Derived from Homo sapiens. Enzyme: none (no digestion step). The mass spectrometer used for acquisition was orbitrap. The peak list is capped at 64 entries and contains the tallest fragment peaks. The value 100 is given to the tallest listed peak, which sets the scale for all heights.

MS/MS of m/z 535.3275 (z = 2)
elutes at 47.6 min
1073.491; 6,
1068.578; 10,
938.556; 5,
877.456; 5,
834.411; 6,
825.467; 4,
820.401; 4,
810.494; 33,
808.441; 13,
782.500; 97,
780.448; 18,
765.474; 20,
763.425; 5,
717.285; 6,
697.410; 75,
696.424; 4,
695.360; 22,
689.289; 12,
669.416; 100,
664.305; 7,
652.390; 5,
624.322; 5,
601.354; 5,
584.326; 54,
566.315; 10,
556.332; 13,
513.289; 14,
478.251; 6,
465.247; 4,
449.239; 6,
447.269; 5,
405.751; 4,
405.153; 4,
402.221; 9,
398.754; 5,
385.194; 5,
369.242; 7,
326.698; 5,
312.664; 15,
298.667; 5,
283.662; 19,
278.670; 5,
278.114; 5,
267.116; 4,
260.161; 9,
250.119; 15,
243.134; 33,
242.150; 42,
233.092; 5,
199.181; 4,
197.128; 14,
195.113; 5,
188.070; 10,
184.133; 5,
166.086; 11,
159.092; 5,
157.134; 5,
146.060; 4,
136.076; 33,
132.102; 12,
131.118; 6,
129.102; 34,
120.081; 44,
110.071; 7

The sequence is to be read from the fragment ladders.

The precursor ion (m/z 535.3275, charge 2+) has a neutral mass of 1068.640 Da.

From the N-terminus, the b series, with one proton (1.007) as its origin:
b ion 385.194: +384.187 = a stretch that the mass alone does not identify
b ion 513.289: +128.095 = K
b ion 584.326: +71.037 = A
b ion 697.410: +113.084 = L/I
b ion 810.494: +113.084 = L/I
b ion 938.556: +128.062 = Q
MH+ less water exceeds the last b ion by 113.08, corresponding to L/I

So far the sequence reads [384.187 Da]KALLQL, with masses in place of the unread parts. L = Leu or Ile.

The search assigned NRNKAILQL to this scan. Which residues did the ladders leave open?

384.187: NRN, 384.187 by calculation
The whole peptide comes to 1068.640 Da, against 1068.640 measured.

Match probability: 0.99
Matched peaks: 132.102 is y1+, 260.161 is y2+, 385.194 is b3+, 513.289 is b4+, 584.326 is b5+, 697.410 is b6+, 810.494 is b7+, 405.751 is b7++, 938.556 is b8+, 242.150 is y2-H2O+, 243.134 is y2-NH3+, 566.315 is b5-H2O+, 283.662 is b5-H2O++, 556.332 is a5+, 669.416 is a6+, 782.500 is a7+